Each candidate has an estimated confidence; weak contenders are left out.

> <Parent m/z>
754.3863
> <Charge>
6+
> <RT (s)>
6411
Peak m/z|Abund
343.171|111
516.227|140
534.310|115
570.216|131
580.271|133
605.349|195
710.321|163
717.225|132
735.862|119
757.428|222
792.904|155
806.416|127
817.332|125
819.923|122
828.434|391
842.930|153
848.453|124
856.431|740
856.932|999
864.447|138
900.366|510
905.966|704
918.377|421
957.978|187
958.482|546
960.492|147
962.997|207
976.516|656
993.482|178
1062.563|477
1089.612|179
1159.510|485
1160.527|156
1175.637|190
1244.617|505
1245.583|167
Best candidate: RADFGYVINAHPELQVILTADDPNNEDPQLISQEIAHHIK (confidence 90%)
Mods: none | Calculated mass: 4520.2724 Da | Share of listed intensity explained: 49% | Backbone bonds with an ion: 12 of 39 | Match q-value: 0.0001 | Protein match: UDP-N-acetylmuramoyl-L-alanyl-D-glutamate--L-lysine ligase (murE, Q8DST2) | Position in protein: 386-425 | Residues whose order the peaks leave open: R1-D3, F4-Y6, V7-H11, P12-E13, L14-Q15, I17-P23, N24-D27, P28-L30, S32-I35, H37-K40
Ion assignments: 343.171 -> b3, 534.310 -> y4, 570.216 -> internal-PNNED, 605.349 -> y5, 710.321 -> b6, 735.862 -> b13++, 757.428 -> y13++, 806.416 -> y14-NH3++, 856.431 -> b15++, 856.932 -> b15++ M+1, 905.966 -> b16++, 993.482 -> y17++, 1062.563 -> y9, 1175.637 -> y10, 1244.617 -> b11

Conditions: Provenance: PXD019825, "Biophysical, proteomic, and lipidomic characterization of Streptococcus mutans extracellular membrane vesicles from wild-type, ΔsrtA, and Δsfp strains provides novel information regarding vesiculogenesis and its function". Species sampled: Streptococcus mutans serotype C. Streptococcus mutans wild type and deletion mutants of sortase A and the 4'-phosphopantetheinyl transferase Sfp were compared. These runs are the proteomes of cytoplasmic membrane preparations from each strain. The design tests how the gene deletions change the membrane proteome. Bligh and Dyer protein extraction, trypsin/Lys-C digestion, nanoLC on C18 with a 260 min gradient, Q Exactive HF Orbitrap, label-free, data-dependent acquisition. Sample conditions: material: cytoplasmic membrane; medium: Terleckyj defined medium; genotype: sfp deletion. The peptides result from digestion with trypsin. Instrument: Q Exactive HF.